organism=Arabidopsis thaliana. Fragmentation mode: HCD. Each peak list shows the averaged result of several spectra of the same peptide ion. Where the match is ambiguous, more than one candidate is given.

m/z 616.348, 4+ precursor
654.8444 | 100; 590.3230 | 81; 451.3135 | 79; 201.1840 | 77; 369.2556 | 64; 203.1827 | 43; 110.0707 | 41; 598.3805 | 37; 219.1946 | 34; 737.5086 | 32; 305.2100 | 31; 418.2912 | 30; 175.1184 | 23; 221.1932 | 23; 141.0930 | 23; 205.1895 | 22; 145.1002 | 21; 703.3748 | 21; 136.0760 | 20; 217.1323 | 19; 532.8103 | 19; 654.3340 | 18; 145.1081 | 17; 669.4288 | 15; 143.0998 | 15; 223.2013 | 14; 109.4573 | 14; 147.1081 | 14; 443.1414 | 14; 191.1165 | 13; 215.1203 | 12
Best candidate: [+304.2054]-K[+304.2054]PDDDEPFAGLAFK[+304.2054]
Estimated probability: 0.99
Mods: an iTRAQ 8-plex tag on the N-terminus, an iTRAQ 8-plex tag on K1 and an iTRAQ 8-plex tag on K14
Intensity explained: 50%
Bonds covered: 8 of 13
Protein match: Elongation factor G, chloroplastic (CPEFG, Q9SI75)
Stretches of unproven order: P2-D4, F8-L11
Annotation: 305.2100 [tag ion]; 369.2556 [b1²⁺]; 443.1414 [internal-PDDD]; 451.3135 [y1]; 532.8103 [b4²⁺]; 590.3230 [b5²⁺]; 598.3805 [y2]; 654.8444 [b6²⁺]; 669.4288 [y3]; 703.3748 [b7²⁺]; 737.5086 [b1]